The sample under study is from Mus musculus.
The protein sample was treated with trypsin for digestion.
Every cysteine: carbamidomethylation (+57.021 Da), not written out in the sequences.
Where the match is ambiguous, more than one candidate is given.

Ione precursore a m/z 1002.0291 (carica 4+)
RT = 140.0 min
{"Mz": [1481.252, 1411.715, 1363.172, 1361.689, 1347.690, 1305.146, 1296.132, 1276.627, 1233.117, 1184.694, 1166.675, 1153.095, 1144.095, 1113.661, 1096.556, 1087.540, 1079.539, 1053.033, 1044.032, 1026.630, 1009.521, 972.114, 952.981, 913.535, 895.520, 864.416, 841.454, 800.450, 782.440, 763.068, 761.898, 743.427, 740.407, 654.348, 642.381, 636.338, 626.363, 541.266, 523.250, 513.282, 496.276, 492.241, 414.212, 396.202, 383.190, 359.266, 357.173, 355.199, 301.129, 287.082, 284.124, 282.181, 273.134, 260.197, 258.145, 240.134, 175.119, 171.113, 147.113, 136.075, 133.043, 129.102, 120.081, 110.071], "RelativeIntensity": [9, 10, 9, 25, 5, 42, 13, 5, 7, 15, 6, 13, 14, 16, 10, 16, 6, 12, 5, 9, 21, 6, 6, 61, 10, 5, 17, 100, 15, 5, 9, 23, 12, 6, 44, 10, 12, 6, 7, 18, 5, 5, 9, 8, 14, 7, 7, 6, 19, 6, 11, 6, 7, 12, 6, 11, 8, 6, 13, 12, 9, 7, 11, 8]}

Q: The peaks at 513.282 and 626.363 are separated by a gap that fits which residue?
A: Between the peaks lies a gap of 113.081, matching leucine or isoleucine (L/I), for which the residue mass is 113.084.

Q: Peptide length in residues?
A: It has 38 residues.

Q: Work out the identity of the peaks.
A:
110.07 imm H
129.10 y1-18
133.04 imm C(cam)
136.08 imm Y
147.11 y1
171.11 internal-GL
240.13 internal-GLS-18
258.15 internal-GLS
260.20 y2
273.13 a2
284.12 internal-PAD
301.13 b2
359.27 y3
383.19 internal-PADV
396.20 b3-18
414.21 b3
496.28 internal-PADVI
513.28 b4
626.36 b5
642.38 y6
740.41 b6
743.43 y7
761.90 b13^2
782.44 y8-18
800.45 y8
841.45 b7
895.52 y9-18
913.54 y9
952.98 b17^2
1009.52 b18^2
1026.63 y10
1044.03 b19-18^2
1053.03 b19^2
1087.54 b20-18^2
1096.56 b20^2
1113.66 y11
1144.10 b21-18^2
1153.10 b21^2
1166.68 y12-18
1184.69 y12
1233.12 b22^2
1276.63 b23^2
1296.13 b24-18^2
1305.15 b24^2
1361.69 b25^2
1481.25 b28-18^2

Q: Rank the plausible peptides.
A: HYLVLNTPLEDNISTHGLSSLCSGLVASILGTPADVIK (0.99)